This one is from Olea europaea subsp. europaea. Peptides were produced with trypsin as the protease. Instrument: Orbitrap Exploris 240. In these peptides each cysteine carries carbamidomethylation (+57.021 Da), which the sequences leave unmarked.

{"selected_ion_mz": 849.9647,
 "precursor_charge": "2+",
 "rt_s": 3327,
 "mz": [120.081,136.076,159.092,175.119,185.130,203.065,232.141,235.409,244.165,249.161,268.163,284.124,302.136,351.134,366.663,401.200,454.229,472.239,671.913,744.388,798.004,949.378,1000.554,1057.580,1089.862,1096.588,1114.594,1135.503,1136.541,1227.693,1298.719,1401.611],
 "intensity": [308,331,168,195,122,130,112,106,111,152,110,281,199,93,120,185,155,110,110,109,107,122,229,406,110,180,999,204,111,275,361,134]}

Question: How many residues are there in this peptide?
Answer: Number of residues: 17.

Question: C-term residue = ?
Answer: R = arginine.

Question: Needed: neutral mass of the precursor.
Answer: 1697.915 Da, where the mass equals 2 times (m/z − 1.00728).

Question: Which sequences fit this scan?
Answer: DSVVALGGPSWSVVLGR [firm]

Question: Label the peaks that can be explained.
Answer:
m/z 159.092: immonium W
m/z 175.119: y1
m/z 185.130: int AL
m/z 203.065: b2
m/z 232.141: y2
m/z 284.124: b3-H2O
m/z 302.136: b3
m/z 401.200: b4
m/z 454.229: b5-H2O
m/z 472.239: b5
m/z 1000.554: y9
m/z 1057.580: y10
m/z 1096.588: y11-H2O
m/z 1114.594: y11
m/z 1227.693: y12
m/z 1298.719: y13